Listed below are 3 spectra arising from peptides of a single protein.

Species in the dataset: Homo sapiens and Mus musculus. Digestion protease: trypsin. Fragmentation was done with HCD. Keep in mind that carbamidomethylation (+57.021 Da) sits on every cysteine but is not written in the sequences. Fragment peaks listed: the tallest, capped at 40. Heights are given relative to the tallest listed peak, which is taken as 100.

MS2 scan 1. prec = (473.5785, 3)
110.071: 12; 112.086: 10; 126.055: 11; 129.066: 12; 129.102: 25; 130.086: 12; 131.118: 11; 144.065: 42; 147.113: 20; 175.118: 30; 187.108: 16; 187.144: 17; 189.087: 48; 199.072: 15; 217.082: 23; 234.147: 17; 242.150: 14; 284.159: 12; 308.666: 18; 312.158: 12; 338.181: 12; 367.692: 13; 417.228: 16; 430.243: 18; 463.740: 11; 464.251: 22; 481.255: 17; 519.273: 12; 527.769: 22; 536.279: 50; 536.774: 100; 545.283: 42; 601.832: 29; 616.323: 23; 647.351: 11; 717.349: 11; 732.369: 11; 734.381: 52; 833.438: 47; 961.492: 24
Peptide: DTIQQVSQRESK
Reliability: 99%
Annotation: y1 = 147.113, y2 = 234.147, y5 = 647.351, y6 = 734.381, y6^2 = 367.692, y7 = 833.438, y7^2 = 417.228, y8 = 961.492, y8^2 = 481.255, y9^2 = 545.283, y10^2 = 601.832, b2 = 217.082, y1-H2O = 129.102, y1-NH3 = 130.086, y6-NH3 = 717.349, y9-H2O^2 = 536.279, y9-NH3^2 = 536.774, b2-H2O = 199.072, b3-H2O = 312.158, a2 = 189.087, internal VS = 187.108, internal IQ = 242.150, imm R-NH3 = 112.086

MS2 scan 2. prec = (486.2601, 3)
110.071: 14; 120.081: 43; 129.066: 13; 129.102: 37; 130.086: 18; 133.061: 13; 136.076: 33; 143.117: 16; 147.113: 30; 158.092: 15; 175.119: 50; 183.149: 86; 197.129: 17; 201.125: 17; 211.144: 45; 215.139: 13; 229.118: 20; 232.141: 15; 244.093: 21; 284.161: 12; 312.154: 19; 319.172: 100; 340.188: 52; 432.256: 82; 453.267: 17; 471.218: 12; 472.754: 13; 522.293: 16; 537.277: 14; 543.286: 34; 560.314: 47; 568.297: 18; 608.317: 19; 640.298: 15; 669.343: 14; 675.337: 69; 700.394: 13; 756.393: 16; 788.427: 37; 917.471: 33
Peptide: ESLPIELDQLSGR
Reliability: 99%
Annotation: y1 = 175.119, y2 = 232.141, y3 = 319.172, y4 = 432.256, y5 = 560.314, y6 = 675.337, y7 = 788.427, y8 = 917.471, b6 = 669.343, y1-NH3 = 158.092, y5-NH3 = 543.286, b3-H2O = 312.154, b5-H2O = 522.293, internal LP-CO = 183.149, internal SL = 201.125, internal LP = 211.144, internal LD = 229.118, internal DQ = 244.093, internal PIE = 340.188, internal LPIE = 453.267, internal PIELD = 568.297

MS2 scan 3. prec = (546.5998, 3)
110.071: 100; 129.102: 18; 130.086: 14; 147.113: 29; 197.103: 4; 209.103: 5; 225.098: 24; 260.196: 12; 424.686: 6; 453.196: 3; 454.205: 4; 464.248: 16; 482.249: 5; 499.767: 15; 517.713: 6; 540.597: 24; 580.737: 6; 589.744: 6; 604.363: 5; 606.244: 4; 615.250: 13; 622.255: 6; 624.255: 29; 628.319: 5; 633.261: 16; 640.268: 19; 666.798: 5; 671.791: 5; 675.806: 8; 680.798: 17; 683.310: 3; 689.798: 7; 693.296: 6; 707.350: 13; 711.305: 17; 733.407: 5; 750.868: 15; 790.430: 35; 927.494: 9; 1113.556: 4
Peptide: HSSAAADAHGEGSSLLK
Reliability: 99%
Annotation: y1 = 147.113, y2 = 260.196, y6 = 604.363, y7 = 733.407, y8 = 790.430, y9 = 927.494, y9^2 = 464.248, y10^2 = 499.767, y11 = 1113.556, y13^2 = 628.319, y15^2 = 707.350, y16^2 = 750.868, b2 = 225.098, b5 = 454.205, b7 = 640.268, b8 = 711.305, b9^2 = 424.686, b10^2 = 453.196, b11^2 = 517.713, b13^2 = 589.744, b14^2 = 633.261, b15^2 = 689.798, y1-H2O = 129.102, y1-NH3 = 130.086, b7-H2O = 622.255, b8-H2O = 693.296, b13-H2O^2 = 580.737, b14-H2O^2 = 624.255, b15-H2O^2 = 680.798, a2 = 197.103, a8 = 683.310, precursor-H2O^3 = 540.597, internal AH = 209.103, imm H = 110.071

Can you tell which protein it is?
Oxidation resistance protein 1 (Oxr1, Q4KMM3, Mus musculus).

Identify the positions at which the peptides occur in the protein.
ESLPIELDQLSGR (284-296), DTIQQVSQRESK (512-523), HSSAAADAHGEGSSLLK (524-540).

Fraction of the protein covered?
They account for 42 of the protein's 866 residues (5%).